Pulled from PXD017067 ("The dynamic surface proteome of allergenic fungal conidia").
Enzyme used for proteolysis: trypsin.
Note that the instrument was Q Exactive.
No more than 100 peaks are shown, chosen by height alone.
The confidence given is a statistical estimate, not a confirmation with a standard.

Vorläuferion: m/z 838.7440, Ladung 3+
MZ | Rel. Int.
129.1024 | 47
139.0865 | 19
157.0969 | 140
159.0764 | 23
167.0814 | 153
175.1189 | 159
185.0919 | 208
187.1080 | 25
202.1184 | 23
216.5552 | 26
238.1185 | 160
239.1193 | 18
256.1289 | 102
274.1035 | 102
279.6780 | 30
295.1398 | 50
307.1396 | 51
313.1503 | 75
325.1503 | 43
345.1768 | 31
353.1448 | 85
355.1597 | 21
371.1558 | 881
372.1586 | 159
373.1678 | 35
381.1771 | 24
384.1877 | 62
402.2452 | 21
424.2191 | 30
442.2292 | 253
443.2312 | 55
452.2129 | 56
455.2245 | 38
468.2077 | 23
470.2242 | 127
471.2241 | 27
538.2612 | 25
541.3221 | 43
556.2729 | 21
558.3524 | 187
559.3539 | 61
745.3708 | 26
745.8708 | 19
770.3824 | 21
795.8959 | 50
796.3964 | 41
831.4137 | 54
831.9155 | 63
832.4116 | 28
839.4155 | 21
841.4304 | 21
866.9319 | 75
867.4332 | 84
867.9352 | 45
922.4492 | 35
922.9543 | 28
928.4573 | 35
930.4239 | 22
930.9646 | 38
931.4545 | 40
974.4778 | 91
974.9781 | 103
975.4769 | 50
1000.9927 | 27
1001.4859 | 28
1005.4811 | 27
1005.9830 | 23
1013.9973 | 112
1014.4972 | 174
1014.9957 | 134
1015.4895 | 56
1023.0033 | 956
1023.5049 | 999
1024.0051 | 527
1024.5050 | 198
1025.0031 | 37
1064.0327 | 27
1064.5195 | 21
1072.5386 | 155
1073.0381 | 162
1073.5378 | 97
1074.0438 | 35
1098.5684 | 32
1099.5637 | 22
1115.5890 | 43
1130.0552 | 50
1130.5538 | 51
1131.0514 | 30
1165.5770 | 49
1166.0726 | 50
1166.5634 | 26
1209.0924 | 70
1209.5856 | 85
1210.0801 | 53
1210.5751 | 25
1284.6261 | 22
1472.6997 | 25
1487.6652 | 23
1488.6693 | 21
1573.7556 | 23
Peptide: PSADVPSQAATSTGEGLSANDNIRR [99%]
Formula: C101H168N34O41 | Calculated monoisotopic mass: 2513.2106 Da | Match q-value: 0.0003 | Protein match: ATP citrate synthase (AA0117_g248, A0A177DSC4) | Position in protein: 2-26
Assignments: 157.0969 [a2], 159.0764 [internal SA], 167.0814 [b2-H2O], 175.1189 [y1], 185.0919 [b2], 238.1185 [b3-H2O], 239.1193 [b3-H2O M+1], 256.1289 [b3], 274.1035 [internal SAD], 279.6780 [y4^2+], 295.1398 [internal PSQ-H2O], 313.1503 [internal PSQ], 353.1448 [b4-H2O], 371.1558 [b4], 372.1586 [b4 M+1], 384.1877 [internal PSQA], 442.2292 [a5], 443.2312 [a5 M+1], 452.2129 [b5-H2O], 455.2245 [internal PSQAA], 470.2242 [b5], 471.2241 [b5 M+1], 541.3221 [y4-NH3], 556.2729 [internal PSQAAT], 558.3524 [y4], 559.3539 [y4 M+1], 745.3708 [y14^2+], 745.8708 [y14^2+ M+1], 795.8959 [y15^2+], 796.3964 [y15^2+ M+1], 831.4137 [y16^2+], 831.9155 [y16^2+ M+1], 832.4116 [y16^2+ M+2], 841.4304 [y7-NH3], 866.9319 [y17^2+], 867.4332 [y17^2+ M+1], 867.9352 [y17^2+ M+2], 922.4492 [y18-NH3^2+], 922.9543 [y18-NH3^2+ M+1], 928.4573 [y8-NH3], 930.9646 [y18^2+], 974.4778 [y19^2+], 974.9781 [y19^2+ M+1], 975.4769 [y19^2+ M+2], 1013.9973 [y20-H2O^2+], 1014.4972 [y20-NH3^2+], 1014.9957 [y20-NH3^2+ M+1], 1015.4895 [y20-NH3^2+ M+2], 1023.0033 [y20^2+], 1023.5049 [y20^2+ M+1], 1024.0051 [y20^2+ M+2], 1024.5050 [y20^2+ M+3], 1064.0327 [y21-NH3^2+], 1072.5386 [y21^2+], 1073.0381 [y21^2+ M+1], 1073.5378 [y21^2+ M+2], 1074.0438 [y21^2+ M+3], 1098.5684 [y10-NH3], 1099.5637 [y10-NH3 M+1], 1115.5890 [y10], 1130.0552 [y22^2+], 1130.5538 [y22^2+ M+1], 1131.0514 [y22^2+ M+2], 1165.5770 [y23^2+], 1166.0726 [y23^2+ M+1], 1209.0924 [y24^2+], 1209.5856 [y24^2+ M+1], 1210.0801 [y24^2+ M+2], 1210.5751 [y24^2+ M+3], 1284.6261 [y12-NH3], 1472.6997 [y14-NH3], 1573.7556 [y15-NH3]